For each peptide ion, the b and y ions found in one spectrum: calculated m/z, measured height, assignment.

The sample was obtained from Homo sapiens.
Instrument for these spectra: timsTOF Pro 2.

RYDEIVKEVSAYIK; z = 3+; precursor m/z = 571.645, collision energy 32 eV
435.199;40% b3, 469.271;100% y8++, 517.269;60% b8++
564.241;79% b4, 581.329;49% y5, 645.838;75% b11++
677.325;90% b5, 680.398;53% y6, 727.370;59% b12++
776.394;63% b6, 809.440;82% y7, 904.489;45% b7
937.535;7% y8, 1033.531;43% b8, 1036.604;87% y9
1453.732;37% b12

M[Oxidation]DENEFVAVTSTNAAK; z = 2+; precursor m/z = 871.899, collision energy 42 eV
263.070;56% b2, 392.112;47% b3, 403.230;51% y4
504.278;29% y5, 506.155;47% b4, 591.310;53% y6
635.198;38% b5, 692.357;78% y7, 782.266;33% b6
791.426;31% y8, 862.463;100% y9, 881.335;25% b7
952.372;37% b8, 961.531;71% y10, 1051.440;22% b9
1108.600;45% y11, 1152.488;17% b10, 1237.642;23% y12
1351.685;5% y13, 1480.728;38% y14

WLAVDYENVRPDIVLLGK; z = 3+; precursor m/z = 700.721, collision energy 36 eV
300.171;74% b2, 317.218;54% y3, 371.208;82% b3
470.276;42% b4, 529.371;57% y5, 585.303;51% b5
612.377;100% y11++, 642.455;66% y6, 758.430;79% y13++
815.944;72% y14++, 854.535;59% y8, 865.478;100% y15++
900.996;93% y16++, 957.538;52% y17++